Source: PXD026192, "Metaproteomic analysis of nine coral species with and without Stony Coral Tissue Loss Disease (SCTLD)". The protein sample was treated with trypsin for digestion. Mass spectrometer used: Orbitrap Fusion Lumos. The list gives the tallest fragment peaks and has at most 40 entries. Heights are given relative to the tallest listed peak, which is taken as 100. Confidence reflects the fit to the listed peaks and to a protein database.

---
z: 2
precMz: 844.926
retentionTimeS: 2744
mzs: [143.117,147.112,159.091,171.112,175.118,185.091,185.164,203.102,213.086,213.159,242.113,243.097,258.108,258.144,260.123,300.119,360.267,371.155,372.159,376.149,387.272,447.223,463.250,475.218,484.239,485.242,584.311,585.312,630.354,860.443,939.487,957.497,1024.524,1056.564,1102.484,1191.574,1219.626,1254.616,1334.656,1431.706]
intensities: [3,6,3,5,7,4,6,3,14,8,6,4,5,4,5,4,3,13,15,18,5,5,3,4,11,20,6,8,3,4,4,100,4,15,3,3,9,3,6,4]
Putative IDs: {"LGSPDYVPTEQDVLR": "secure"}
PTMs: none
Molecular formula: C74H117N19O26
Intensity explained: 66%
Bonds covered: 10 of 14
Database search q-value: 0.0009
Precursor neutral mass: 1687.837 Da
Order taken from the database: L1-G2, T9-E10, Q11-D12, V13-L14
Annotation: a2 at 143.117; b2 at 171.112; y1 at 175.118; internal SP at 185.091; internal VL-CO at 185.164; internal PD at 213.086; internal VL at 213.159; internal GSP at 242.113; internal EQ at 258.108; b3 at 258.144; internal SPD at 300.119; internal PDY at 376.149; y3 at 387.272; internal PDYV at 475.218; y5 at 630.354; y7 at 860.443; y8-H2O at 939.487; y8 at 957.497; y9 at 1056.564; y10 at 1219.626; y11 at 1334.656; y12 at 1431.706